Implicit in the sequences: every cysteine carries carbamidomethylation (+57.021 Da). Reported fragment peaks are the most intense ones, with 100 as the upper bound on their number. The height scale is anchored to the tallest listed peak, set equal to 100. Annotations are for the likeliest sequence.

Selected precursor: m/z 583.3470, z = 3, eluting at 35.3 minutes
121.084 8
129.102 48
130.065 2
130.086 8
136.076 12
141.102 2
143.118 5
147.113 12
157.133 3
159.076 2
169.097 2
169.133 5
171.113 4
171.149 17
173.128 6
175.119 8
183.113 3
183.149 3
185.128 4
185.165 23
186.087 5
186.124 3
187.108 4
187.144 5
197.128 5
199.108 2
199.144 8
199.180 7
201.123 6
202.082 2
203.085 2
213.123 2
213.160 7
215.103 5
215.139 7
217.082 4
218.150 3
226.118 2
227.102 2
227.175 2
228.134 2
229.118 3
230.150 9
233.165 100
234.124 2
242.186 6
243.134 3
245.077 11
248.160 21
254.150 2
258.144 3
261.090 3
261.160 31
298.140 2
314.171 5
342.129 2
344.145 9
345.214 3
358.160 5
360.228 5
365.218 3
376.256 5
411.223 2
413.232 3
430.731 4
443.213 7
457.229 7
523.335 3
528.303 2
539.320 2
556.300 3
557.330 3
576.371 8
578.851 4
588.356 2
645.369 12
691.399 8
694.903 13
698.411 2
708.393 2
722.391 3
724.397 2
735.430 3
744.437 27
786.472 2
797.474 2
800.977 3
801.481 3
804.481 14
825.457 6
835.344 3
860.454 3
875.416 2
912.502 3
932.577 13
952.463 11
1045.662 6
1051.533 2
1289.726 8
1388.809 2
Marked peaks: 147.113 -> y1+; 248.160 -> y2+; 376.256 -> y3+; 576.371 -> y5+; 691.399 -> y6+; 804.481 -> y7+; 932.577 -> y8+; 1045.662 -> y9+; 523.335 -> y9++; 1289.726 -> y11+; 645.369 -> y11++; 1388.809 -> y12+; 694.903 -> y12++; 744.437 -> y13++; 800.977 -> y14++; 261.160 -> b2+; 360.228 -> b3+; 129.102 -> y1-H2O+; 130.086 -> y1-NH3+; 230.150 -> y2-H2O+; 786.472 -> y7-H2O+; 578.851 -> y10-H2O++; 735.430 -> y13-H2O++; 233.165 -> a2+; 171.149 -> int. VV-CO; 173.128 -> int. SI-CO; 183.113 -> int. SI-H2O; 185.165 -> int. IV-CO; 187.108 -> int. VD-CO; 199.144 -> int. VV; 201.123 -> int. SI; 213.160 -> int. IV; 215.103 -> int. VD; 215.139 -> int. EL-CO; 217.082 -> int. DE-CO; 229.118 -> int. LD; 242.186 -> int. LK; 243.134 -> int. EL; 245.077 -> int. DE; 314.171 -> int. VVD; 344.145 -> int. VDE; 358.160 -> int. DEL; 443.213 -> int. VVDE; 457.229 -> int. VDEL; 801.481 -> y14++ iso1
Peptide call: FIVVDELKLDSIKTK (prob. 99%)
Modifications: none
Calculated mass: 1747.0131 Da
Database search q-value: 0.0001
Protein's organism: Roseburia intestinalis
Order taken from the database: D5-E6, S11-I12

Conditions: The biological material was derived from Roseburia intestinalis L1-82. Conditions of this sample: strain: L1-82; genome: PRJNA30005; medium: YCFA with 0.5% glucose; time: mid-exponential phase. The digest was prepared with trypsin. The fragmentation method was HCD, and the measurements were made on Q Exactive.